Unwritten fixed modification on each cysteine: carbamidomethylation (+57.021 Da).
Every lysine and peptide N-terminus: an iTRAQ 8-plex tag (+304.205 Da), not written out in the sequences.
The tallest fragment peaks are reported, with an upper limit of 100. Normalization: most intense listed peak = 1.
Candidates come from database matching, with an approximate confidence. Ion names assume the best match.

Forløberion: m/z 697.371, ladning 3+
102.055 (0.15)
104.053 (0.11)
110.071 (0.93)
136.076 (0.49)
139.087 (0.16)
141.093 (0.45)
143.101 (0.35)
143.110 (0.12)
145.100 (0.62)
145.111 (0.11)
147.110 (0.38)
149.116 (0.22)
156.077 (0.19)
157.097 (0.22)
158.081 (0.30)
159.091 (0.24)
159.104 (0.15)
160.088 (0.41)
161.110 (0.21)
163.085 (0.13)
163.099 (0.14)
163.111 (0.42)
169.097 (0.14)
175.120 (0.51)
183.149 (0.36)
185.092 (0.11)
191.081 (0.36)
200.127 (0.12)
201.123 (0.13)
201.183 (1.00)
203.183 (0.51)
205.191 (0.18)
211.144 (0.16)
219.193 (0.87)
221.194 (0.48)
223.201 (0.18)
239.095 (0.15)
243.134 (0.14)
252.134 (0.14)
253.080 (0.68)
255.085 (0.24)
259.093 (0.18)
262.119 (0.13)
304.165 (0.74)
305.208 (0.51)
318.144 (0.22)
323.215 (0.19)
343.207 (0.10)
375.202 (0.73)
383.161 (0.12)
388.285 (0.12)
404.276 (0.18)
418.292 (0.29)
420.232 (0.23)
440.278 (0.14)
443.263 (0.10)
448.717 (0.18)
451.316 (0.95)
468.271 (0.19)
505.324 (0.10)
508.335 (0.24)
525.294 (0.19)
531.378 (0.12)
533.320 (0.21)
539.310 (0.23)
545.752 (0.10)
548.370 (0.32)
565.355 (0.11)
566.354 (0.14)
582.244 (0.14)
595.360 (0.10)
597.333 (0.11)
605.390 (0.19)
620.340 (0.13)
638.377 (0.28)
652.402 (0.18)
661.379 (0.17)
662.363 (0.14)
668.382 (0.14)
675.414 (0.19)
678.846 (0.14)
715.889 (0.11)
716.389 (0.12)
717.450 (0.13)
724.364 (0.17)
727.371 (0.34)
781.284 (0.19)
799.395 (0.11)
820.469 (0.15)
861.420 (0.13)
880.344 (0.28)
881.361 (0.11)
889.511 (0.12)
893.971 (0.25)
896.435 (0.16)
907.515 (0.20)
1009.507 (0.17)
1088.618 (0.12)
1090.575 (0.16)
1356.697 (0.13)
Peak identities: 451.32 -> y1, 508.34 -> y2, 420.23 -> y5^2, 404.28 -> b1, 505.32 -> b2, 620.34 -> b3, 896.44 -> b5, 1009.51 -> b6, 102.06 -> Imm-E, 104.05 -> Imm-M, 305.21 -> cleaved tag
Peptide: VTDEM(ox)LLEAMEGK, 90%
Elemental formula: C75[13C]14H152N20[15N]2O30S2; Calculated mass: 2089.0897 Da; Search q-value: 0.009; From protein: Myosin-IA (C7M84_000161, A0A423TXC1); Location: 622-634; Observed mass: 2089.091 Da; Order not shown by the fragments: E4-M5, L7-E8, A9-E11

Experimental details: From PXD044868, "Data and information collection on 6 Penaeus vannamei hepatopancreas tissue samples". The sample comes from Penaeus vannamei. Conditions of this sample: material: hepatopancreas; treatment: white spot syndrome virus infection; time: 12 h post infection. The protein sample was treated with trypsin for digestion. Instrument for these spectra: Q Exactive HF.